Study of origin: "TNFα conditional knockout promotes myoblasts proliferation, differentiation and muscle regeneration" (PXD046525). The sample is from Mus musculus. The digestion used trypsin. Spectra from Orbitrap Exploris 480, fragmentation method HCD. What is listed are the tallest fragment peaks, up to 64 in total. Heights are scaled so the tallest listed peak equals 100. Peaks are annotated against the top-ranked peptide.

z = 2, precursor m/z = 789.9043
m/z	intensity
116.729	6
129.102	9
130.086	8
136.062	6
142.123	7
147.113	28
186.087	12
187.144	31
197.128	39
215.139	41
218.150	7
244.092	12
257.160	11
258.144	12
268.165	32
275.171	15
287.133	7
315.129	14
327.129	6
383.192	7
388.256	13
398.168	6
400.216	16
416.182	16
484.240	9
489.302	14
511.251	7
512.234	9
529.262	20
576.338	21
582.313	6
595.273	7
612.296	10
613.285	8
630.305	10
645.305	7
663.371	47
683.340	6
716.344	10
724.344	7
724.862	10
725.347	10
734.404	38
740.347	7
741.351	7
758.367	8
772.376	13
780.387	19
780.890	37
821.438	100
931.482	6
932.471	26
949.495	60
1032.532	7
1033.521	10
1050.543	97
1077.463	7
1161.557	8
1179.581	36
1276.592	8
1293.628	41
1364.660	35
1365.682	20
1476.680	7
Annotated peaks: y1-H2O at 129.102 | y1-NH3 at 130.086 | y1 at 147.113 | internal AN at 186.087 | a2 at 187.144 | b2-H2O at 197.128 | b2 at 215.139 | internal NE at 244.092 | y2-H2O at 257.160 | y2-NH3 at 258.144 | b3-H2O at 268.165 | y2 at 275.171 | internal TAN at 287.133 | internal ANE at 315.129 | b4-NH3 at 383.192 | y3 at 388.256 | b4 at 400.216 | y4 at 489.302 | b5-H2O at 511.251 | b5-NH3 at 512.234 | b5 at 529.262 | y5 at 576.338 | b6-H2O at 612.296 | b6-NH3 at 613.285 | b6 at 630.305 | y6 at 663.371 | y7 at 734.404 | b7 at 758.367 | p-H2O++ at 780.890 | y8 at 821.438 | y9-H2O at 931.482 | y9-NH3 at 932.471 | y9 at 949.495 | y10-H2O at 1032.532 | y10-NH3 at 1033.521 | y10 at 1050.543 | y11 at 1179.581 | y12-NH3 at 1276.592 | y12 at 1293.628 | y13 at 1364.660
First choice: LTANETQSASSTLQK
Probability correct: 99%
Elemental formula: C64H111N19O27 | Monoisotopic mass: 1577.7897 Da | Measured neutral mass: 1577.794 Da